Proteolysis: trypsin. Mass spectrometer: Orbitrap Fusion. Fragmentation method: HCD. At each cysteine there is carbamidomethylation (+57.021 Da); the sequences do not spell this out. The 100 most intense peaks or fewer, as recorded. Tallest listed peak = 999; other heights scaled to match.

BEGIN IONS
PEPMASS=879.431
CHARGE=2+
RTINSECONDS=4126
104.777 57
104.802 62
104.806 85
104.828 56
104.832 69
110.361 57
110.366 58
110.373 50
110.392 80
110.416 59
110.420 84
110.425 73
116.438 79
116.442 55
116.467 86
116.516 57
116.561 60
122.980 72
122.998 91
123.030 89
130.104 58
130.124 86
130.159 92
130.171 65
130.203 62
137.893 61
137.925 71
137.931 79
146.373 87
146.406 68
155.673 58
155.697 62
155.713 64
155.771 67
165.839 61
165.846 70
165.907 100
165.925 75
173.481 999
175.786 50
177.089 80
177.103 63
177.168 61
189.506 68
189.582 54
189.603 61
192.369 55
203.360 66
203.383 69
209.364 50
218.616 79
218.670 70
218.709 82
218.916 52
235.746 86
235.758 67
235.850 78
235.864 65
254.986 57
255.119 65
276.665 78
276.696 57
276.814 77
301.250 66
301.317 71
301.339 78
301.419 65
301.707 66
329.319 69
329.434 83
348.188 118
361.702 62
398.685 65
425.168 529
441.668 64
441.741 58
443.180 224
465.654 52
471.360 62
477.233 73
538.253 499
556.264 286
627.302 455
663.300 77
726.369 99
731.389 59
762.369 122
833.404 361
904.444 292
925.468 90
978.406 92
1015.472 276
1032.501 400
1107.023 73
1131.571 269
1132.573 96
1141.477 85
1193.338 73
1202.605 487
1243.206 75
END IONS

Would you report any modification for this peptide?
Yes, it is modified: cyclisation to pyroglutamate on the N-terminus.

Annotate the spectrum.
- y4, 348.19
- y5 +E, 477.23
- y7 +DA, 663.30
- y8 +V, 762.37
- y9 +A, 833.40
- y10 +A, 904.44
- y11 +Q, 1032.50
- y12 +V, 1131.57
- y13 +A, 1202.61
- b4, 443.18
- b5 +I, 556.26
- b6 +A, 627.30
- b7 +V, 726.37
- b9 +QA, 925.47
- y11-NH3, 1015.47
- b4-H2O, 425.17
- b5-H2O, 538.25
- y12 13C, 1132.57

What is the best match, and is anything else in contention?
{"(-17.03)-QTETIAVQAAVDAESGGK": "very high"}

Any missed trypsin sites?
No missed sites.